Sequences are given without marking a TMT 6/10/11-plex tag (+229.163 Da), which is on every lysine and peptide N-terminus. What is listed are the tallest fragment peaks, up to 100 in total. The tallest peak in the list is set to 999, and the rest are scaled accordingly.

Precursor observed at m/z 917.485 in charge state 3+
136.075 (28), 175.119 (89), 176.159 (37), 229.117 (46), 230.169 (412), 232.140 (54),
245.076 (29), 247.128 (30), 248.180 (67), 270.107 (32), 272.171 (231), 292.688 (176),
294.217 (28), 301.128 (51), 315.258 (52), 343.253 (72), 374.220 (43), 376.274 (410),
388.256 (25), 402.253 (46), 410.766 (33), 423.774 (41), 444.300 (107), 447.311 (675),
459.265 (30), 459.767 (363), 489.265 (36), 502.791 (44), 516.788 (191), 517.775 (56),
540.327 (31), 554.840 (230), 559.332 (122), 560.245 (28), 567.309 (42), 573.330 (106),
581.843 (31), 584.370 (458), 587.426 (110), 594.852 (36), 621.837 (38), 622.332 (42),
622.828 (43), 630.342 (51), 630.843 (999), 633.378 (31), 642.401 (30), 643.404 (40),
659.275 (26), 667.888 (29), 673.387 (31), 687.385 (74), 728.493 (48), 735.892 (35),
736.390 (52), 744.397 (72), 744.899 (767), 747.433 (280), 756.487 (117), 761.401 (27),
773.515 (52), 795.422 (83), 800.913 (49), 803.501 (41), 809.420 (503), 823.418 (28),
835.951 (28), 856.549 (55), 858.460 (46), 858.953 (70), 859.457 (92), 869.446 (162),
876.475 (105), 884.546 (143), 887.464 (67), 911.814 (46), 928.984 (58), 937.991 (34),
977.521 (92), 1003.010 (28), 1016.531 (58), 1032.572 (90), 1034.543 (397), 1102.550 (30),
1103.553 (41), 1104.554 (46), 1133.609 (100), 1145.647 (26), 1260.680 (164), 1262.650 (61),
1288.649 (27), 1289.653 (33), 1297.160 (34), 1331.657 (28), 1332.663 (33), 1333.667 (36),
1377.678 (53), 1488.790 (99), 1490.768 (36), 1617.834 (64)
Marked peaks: 376.27 y1, 447.31 y2, 584.37 y3, 292.69 y3 2+, 747.43 y4, 374.22 y4 2+, 876.48 y5, 977.52 y6, 489.27 y6 2+, 1034.54 y7, 517.78 y7 2+, 1133.61 y8, 567.31 y8 2+, 1262.65 y9, 1377.68 y10, 1490.77 y11, 587.43 b1, 294.22 b1 2+, 803.50 b3, 402.25 b3 2+, 459.77 b4 2+, 1032.57 b5, 516.79 b5 2+, 1145.65 b6, 573.33 b6 2+, 1260.68 b7, 630.84 b7 2+, 687.39 b8 2+, 1488.79 b9, 744.90 b9 2+, 1617.83 b10, 809.42 b10 2+, 858.95 b11 2+, 887.46 b12 2+, 937.99 b13 2+, 858.46 y5-H2O, 1016.53 y7-H2O, 622.83 y9-H2O 2+, 621.84 b7-H2O 2+, 622.33 b7-NH3 2+, 735.89 b9-H2O 2+, 736.39 b9-NH3 2+, 800.91 b10-NH3 2+, 928.98 b13-H2O 2+, 911.81 p-NH3 3+, 229.12 LD internal, 245.08 ED internal, 301.13 YH internal, 136.08 immonium Y, 230.17 tag ion, 859.46 b11 2+ 13C
Potential peptides:
- KSEDNLDLDEVGTEYHAK	0.99
Mods: only the fixed ones; Calculated monoisotopic mass: 2749.4379 Da; Matched intensity: 74%; Bond coverage: 16 of 17; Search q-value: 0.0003; Measured neutral mass: 2749.433 Da

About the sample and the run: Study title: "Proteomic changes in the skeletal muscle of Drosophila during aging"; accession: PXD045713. In terms of species, the sample is from Drosophila melanogaster. The sample: run type: fraction series; strain: w1118; material: thorax (skeletal muscle), male; mixed conditions: age 1 week and 8 weeks; fraction: 3. Proteins were subjected to digestion with trypsin. Fragmentation by HCD; spectra measured on Orbitrap Fusion.